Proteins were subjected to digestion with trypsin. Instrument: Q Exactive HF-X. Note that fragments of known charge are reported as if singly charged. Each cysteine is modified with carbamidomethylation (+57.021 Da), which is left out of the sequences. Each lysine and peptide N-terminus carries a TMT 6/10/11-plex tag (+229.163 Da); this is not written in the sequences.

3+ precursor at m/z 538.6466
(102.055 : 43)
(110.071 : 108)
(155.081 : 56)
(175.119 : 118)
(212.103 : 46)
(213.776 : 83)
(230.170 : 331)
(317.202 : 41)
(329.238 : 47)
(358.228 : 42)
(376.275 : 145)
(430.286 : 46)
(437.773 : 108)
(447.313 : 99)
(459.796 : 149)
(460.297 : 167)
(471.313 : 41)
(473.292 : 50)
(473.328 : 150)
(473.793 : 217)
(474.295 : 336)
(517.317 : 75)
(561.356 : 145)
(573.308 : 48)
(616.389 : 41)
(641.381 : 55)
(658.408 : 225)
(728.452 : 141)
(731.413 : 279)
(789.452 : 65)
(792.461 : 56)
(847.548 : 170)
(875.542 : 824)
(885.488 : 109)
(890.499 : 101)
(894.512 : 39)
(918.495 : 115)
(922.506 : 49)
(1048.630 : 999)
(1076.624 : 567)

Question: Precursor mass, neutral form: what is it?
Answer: The calculation (m/z − 1.00728) × 3 returns 1612.918 Da.

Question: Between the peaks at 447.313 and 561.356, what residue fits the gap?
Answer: Difference 114.043, in line with asparagine (N) (residue mass 114.043).

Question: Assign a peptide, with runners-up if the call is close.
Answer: SLSVDPGAPNAK (almost certain, 99%)

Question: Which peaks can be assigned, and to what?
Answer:
whole tag: 230.170
b5: 731.413
y4: 658.408
y3: 561.356
y1: 376.275
b7: 885.488
y2: 447.313
b3: 517.317
y4-17: 641.381
b2: 430.286
b4: 616.389
b1: 317.202

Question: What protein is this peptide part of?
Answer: Talin-2 (TLN2, Q9Y4G6), residues 1323 to 1334.

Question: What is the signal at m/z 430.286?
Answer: Peak m/z 430.286 -> b2: the first 2 residues (SL), charge 1+.